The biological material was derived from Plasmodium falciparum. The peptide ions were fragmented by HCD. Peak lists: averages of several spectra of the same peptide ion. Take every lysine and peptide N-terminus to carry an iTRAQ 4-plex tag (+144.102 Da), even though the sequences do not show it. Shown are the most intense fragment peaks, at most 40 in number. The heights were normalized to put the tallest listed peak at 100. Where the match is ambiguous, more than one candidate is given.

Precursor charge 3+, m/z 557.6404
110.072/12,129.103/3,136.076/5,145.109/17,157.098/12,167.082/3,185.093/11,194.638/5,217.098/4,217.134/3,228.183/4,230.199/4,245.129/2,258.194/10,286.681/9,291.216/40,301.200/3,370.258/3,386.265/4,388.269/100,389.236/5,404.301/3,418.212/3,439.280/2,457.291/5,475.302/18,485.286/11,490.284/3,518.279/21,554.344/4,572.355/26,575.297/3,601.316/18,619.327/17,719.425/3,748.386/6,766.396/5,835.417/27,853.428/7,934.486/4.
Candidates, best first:
1. IMETFSVFPSPK | 99%
Molecular formula: C73[13C]6H123N15[15N]2O20S | Calculated mass: 1669.8993 Da | Share of listed intensity explained: 88% | Cleavages seen: 11 of 11 | From protein: Tubulin beta chain (PF10_0084, Q7KQL5) | Organism: Plasmodium falciparum | Stretches of unproven order: none
Matched peaks: tag ion (145.109), PS-28 internal (157.098), PS-18 internal (167.082), PS internal (185.093), y2(2+) (194.638), FP-28 internal (217.134), a1 (230.199), FP internal (245.129), b1 (258.194), y4(2+) (286.681), y1 (291.216), y2-18 (370.258), y2 (388.269), b2 (389.236), y3-18 (457.291), y3 (475.302), a3 (490.284), b3 (518.279), y4-18 (554.344), y4 (572.355), b4-18 (601.316), b4 (619.327), y5 (719.425), b5-18 (748.386), b5 (766.396), b6-18 (835.417), b6 (853.428), b7-18 (934.486)